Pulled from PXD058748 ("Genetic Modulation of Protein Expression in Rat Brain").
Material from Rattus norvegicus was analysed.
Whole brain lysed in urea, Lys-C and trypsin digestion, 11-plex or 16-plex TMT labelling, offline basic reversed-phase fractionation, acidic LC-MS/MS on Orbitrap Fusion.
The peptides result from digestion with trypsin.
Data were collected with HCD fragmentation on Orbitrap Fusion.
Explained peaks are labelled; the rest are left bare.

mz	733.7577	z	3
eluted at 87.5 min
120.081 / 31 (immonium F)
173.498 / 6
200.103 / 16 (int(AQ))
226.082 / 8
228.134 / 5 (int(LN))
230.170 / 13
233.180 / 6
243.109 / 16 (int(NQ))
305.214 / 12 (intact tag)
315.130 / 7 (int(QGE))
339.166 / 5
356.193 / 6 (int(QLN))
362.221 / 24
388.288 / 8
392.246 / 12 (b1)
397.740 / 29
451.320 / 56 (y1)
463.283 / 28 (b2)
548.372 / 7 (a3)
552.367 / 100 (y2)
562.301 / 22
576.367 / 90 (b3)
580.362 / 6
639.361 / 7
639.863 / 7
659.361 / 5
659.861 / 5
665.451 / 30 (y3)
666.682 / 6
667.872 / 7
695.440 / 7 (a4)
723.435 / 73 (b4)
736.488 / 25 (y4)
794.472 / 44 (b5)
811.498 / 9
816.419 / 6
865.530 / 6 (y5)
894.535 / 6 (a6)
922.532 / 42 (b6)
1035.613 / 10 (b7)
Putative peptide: [TMTpro]-SALFAQLNQGEAITK[TMTpro]
Certainty: 0.99
Other candidates: nothing close
Modified residues: a TMTpro tag on the N-terminus and a TMTpro tag on K15 | Error: -2.0 ppm | Backbone bonds with an ion: 12 of 14 | Source protein: Adenylyl cyclase-associated protein 2 (Cap2, P52481) | Organism: Rattus norvegicus | Observed mass: 2198.251 Da | Stretches of unproven order: N8-G10